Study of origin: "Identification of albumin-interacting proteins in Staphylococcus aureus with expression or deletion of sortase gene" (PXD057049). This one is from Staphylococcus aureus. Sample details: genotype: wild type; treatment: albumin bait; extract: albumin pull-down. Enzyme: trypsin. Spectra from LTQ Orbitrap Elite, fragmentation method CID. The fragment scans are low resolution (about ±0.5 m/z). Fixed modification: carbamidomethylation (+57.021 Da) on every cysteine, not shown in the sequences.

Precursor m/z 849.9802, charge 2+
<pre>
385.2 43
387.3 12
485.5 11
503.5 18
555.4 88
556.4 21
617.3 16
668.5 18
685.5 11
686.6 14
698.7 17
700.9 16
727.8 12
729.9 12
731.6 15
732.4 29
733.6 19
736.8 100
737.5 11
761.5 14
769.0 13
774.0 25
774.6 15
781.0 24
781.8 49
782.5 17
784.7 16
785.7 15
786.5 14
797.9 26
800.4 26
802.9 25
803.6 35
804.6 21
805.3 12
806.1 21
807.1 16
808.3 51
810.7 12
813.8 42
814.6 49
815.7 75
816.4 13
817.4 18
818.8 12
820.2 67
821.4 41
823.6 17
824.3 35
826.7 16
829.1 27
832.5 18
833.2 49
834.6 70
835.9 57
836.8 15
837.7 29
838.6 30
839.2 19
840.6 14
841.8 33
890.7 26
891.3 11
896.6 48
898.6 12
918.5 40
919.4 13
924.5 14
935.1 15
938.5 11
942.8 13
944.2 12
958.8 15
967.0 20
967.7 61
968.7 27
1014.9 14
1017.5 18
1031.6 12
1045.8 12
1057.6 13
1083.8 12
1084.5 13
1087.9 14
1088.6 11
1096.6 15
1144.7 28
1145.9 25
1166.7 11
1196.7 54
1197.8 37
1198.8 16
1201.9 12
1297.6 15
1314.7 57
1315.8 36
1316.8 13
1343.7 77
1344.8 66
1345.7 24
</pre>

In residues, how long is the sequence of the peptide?
Peptide length = 16 residues.

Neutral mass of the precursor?
Evaluating 2 × (m/z − 1.00728) gives 1697.946 Da.

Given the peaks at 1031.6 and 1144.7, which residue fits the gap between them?
Gap 113.1: leucine or isoleucine (L/I), residue mass 113.1.

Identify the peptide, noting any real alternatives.
AGVKFNDADLIGLPLR
Reliability: very strong, 99%

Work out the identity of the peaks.
y3 385.2, b5 503.5, y5 555.4, y5 M+1 556.4, b6 617.3, y6 668.5, b7 732.4, y13(2+) 736.8, y7 781.8, y15(2+) 814.6, y8 896.6, b9 918.5, b9 M+1 919.4, y9 967.7, y9 M+1 968.7, b10 1031.6, b11 1144.7, y11 1196.7, y11 M+1 1197.8, b13 1314.7, b13 M+1 1315.8, y12 1343.7, y12 M+1 1344.8

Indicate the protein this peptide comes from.
Proline--tRNA ligase (proS, Q99UK9), residues 510 to 525.

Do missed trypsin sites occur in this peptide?
The missed-cleavage count is 1, with no cut after K4.

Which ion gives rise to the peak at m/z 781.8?
The signal at m/z 781.8 is annotated y7: the last 7 residues (LIGLPLR), charge 1+.